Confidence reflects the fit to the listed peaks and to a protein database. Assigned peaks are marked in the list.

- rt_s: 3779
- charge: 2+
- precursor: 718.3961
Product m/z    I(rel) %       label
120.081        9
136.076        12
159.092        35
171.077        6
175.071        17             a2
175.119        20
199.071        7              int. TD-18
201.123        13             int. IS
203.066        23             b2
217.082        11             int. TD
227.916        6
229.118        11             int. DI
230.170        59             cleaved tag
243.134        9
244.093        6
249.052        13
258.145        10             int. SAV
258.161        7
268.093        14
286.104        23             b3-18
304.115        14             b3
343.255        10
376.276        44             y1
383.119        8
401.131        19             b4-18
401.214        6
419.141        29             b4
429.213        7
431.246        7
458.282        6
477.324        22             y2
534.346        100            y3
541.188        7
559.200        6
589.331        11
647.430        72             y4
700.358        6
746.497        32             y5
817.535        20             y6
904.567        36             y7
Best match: DSTDISAVLGTK(tmt)
Probability: 0.99
Could also be: none close
Mods: a TMT 6/10/11-plex tag on K12
Elemental formula: C58[13C]4H107N14[15N]O23
Calculated mass: 1434.7769 Da
Share of listed intensity explained: 73%
Source protein: Transforming acidic coiled-coil-containing protein 1 (TACC1, O75410)

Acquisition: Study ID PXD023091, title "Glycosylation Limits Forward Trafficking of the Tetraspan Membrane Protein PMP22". The biological material was derived from Homo sapiens. Digest: trypsin. Peptide fragmentation: HCD.